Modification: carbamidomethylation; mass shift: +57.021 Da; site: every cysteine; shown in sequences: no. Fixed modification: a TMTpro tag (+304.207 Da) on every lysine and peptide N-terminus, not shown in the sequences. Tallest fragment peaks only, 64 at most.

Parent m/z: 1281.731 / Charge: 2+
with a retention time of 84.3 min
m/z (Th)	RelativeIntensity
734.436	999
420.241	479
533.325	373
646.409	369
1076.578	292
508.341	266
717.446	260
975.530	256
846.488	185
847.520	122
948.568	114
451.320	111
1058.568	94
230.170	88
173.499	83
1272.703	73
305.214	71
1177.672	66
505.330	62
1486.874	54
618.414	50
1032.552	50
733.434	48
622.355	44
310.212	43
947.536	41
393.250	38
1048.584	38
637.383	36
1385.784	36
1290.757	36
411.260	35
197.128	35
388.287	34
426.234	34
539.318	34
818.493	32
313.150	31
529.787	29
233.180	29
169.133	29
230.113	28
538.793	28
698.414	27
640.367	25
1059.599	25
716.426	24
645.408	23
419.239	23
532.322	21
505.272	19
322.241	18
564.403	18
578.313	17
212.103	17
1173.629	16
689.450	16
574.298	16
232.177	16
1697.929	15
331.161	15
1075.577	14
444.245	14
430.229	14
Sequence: DIIAEETPVLTQTLPEGK
Match confidence: 99%
Mods: only the fixed ones
Calculated monoisotopic mass: 2561.4449 Da
Matched intensity: 87%
Bonds covered: 16 of 17
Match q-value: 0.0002
Protein: A-kinase anchor protein 12 (Akap12, Q5QD51)
Protein positions: 920-937
Residues whose order the peaks leave open: T11-Q12
Peak assignments:
734.436 y4
420.241 b1
533.325 b2
646.409 b3
1076.578 b7
508.341 y2
717.446 b4
975.530 b6
846.488 b5
847.520 y5
948.568 y6
451.320 y1
1058.568 b7-H2O
1272.703 b9
305.214 tag ion
1177.672 y8
505.330 a2
1486.874 y11
618.414 a3
310.212 int(PVL)
947.536 a6
1048.584 a7
637.383 y3
1385.784 b10
1290.757 y9
411.260 int(TPVL)
197.128 int(PV)
539.318 int(PVLTQ)
818.493 a5
313.150 int(TQT-H2O)
169.133 int(PV-CO)
230.113 int(TQ)
640.367 int(PVLTQT)
1059.599 y7-NH3
716.426 y4-H2O
212.103 int(TQ-H2O)
1173.629 b8
689.450 a4
1697.929 b13-H2O
331.161 int(TQT)
444.245 int(LTQT)

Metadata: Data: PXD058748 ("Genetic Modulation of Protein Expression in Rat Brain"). Derived from Rattus norvegicus. Sample details: material: whole brain. For digestion, trypsin was used. Acquisition: HCD on Orbitrap Fusion.